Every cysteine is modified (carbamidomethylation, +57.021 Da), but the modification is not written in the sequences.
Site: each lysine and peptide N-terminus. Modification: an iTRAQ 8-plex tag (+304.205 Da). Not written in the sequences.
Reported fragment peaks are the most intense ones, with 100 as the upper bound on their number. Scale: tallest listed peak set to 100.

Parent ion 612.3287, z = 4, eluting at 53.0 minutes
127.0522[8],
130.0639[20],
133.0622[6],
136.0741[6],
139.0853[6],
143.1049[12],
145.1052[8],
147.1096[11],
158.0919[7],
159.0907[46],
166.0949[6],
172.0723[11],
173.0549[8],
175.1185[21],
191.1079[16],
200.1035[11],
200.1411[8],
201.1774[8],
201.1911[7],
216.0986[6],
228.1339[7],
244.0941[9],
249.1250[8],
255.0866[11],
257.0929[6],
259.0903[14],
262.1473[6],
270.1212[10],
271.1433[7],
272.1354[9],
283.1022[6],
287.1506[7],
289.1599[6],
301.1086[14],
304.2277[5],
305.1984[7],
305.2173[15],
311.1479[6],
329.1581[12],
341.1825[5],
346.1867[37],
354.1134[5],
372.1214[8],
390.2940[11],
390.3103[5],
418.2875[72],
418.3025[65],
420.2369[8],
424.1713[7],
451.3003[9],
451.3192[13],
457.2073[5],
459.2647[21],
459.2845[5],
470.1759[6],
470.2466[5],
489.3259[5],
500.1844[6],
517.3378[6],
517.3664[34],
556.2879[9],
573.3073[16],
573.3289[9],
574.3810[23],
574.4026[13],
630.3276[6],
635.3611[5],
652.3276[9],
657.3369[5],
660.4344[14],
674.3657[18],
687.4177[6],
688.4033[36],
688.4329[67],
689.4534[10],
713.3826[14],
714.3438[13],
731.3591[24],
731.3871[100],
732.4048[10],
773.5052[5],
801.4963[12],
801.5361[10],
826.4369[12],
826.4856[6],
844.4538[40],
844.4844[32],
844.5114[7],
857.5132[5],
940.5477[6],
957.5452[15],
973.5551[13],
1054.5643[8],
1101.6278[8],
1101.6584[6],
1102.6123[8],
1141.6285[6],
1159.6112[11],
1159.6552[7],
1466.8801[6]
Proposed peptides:
1) IVGNIGDQWSDILGTNIGNR (confidence 0.99)
Mods: only the fixed ones | Monoisotopic mass: 2445.2919 Da | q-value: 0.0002 | Order taken from the database: I5-D7, S10-D11
Matched peaks: {"y1-NH3": 158.0919, "imm. W": 159.0907, "int. GN": 172.0723, "int. GD": 173.0549, "y1": 175.1185, "int. NI-CO": 200.1411, "int. TN": 216.0986, "int. NI": 228.1339, "int. DQ": 244.0941, "y2-NH3": 272.1354, "y2": 289.1599, "y3-NH3": 329.1581, "y3": 346.1867, "a1": 390.2940, "b1": 418.3025, "y4": 459.2647, "b2": 517.3664, "y5-NH3": 556.2879, "y5": 573.3073, "b3": 574.3810, "y6-NH3": 657.3369, "a4": 660.4344, "y6": 674.3657, "b4": 688.4329, "y7-H2O": 713.3826, "y7-NH3": 714.3438, "y7": 731.3871, "y8-H2O": 826.4369, "y8": 844.4538, "y9": 957.5452, "b7": 973.5551, "y10-H2O": 1054.5643, "b8": 1101.6278, "y11": 1159.6112}

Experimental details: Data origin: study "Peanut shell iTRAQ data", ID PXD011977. Derived from Arachis hypogaea. Protein cleavage by trypsin. The instrument used was TripleTOF 5600.